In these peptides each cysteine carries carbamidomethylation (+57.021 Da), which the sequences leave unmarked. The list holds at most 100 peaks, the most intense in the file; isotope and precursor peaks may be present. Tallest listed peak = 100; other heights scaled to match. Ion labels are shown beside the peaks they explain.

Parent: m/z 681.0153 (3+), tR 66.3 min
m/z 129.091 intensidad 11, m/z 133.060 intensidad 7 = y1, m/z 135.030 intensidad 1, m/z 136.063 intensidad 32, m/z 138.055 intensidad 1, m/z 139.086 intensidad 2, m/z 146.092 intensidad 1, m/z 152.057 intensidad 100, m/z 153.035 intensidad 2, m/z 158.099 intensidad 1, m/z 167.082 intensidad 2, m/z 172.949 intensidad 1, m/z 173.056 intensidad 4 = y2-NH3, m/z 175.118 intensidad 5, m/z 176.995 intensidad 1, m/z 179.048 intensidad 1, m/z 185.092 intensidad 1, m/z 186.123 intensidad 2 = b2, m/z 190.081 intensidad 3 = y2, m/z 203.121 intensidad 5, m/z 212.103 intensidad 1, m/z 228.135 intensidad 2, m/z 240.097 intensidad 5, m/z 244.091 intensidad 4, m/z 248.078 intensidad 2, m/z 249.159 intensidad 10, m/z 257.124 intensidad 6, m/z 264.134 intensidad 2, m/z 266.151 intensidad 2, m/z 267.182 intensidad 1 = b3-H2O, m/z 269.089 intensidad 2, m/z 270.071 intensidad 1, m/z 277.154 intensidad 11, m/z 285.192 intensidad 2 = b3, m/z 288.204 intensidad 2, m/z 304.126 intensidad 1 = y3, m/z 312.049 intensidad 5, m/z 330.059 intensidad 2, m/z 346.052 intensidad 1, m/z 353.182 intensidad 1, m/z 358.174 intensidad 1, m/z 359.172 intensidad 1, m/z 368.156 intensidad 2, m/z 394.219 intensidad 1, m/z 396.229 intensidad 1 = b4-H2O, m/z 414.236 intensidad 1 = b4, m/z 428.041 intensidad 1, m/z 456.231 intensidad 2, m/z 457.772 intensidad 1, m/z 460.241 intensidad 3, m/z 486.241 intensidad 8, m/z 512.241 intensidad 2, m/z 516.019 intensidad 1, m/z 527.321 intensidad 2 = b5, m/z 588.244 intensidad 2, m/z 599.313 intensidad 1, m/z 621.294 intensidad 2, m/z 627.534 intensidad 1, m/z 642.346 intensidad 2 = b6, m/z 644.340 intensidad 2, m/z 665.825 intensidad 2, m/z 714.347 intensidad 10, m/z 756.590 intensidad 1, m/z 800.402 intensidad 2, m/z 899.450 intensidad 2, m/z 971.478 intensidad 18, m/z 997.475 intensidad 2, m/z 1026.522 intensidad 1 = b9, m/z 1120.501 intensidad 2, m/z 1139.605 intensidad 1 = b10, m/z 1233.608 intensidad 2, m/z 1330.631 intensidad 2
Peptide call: GKVEIDQQQLTQQQLNGN, probability 0.90
PTMs: none
Calculated mass: 2040.0236 Da
Explained intensity: 9%
Bonds covered: 10 of 17
Source protein: PHD finger protein 6 (PHF6, Q8IWS0)
Residues: 348-365
Taxon: Homo sapiens
Neutral mass: 2040.024 Da

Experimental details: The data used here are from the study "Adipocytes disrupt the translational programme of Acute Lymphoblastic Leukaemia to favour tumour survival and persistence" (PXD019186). This one is from Homo sapiens. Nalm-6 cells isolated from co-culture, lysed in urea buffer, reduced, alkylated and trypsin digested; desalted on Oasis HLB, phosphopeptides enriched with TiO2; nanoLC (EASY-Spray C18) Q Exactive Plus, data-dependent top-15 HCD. Conditions of this sample: strain: Nalm-6; material: leukaemia cells isolated from co-culture; health: acute lymphoblastic leukaemia; medium: RPMI 1640 with 10% FBS; extract: phosphopeptides (TiO2 enrichment). Digestion protease: trypsin.